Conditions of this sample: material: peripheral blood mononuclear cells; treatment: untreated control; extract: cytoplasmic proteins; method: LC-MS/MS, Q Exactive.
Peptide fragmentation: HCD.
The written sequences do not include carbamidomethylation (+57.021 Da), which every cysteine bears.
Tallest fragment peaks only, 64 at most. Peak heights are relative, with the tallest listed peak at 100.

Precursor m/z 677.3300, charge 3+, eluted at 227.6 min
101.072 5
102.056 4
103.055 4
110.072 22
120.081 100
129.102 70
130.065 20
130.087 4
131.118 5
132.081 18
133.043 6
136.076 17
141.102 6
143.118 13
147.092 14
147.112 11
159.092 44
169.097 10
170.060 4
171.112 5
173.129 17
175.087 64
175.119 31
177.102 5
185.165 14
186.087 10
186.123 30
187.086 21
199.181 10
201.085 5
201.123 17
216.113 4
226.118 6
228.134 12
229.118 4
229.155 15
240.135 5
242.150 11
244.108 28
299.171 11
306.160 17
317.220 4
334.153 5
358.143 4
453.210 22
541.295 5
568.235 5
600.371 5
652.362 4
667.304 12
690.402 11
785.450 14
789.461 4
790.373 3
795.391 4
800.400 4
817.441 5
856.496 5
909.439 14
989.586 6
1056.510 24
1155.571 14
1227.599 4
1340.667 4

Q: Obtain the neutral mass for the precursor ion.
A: 2028.968 Da, found by subtracting 1.00728 from the m/z and multiplying the difference by 3.

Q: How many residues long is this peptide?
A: A total of 16 residues.

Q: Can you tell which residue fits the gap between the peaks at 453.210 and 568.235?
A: The peaks are 115.025 apart, matching aspartate (D) with residue mass 115.027.

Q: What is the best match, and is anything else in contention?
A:
#1 FWGWLNAVFNKVDYDR [0.90]

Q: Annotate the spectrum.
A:
120.081 → F immonium
136.076 → Y immonium
159.092 → W immonium
175.119 → y1
299.171 → int(LNA)
306.160 → a2
334.153 → b2
453.210 → y3
568.235 → y4
667.304 → y5
795.391 → y6
909.439 → y7
1056.510 → y8
1155.571 → y9
1340.667 → y11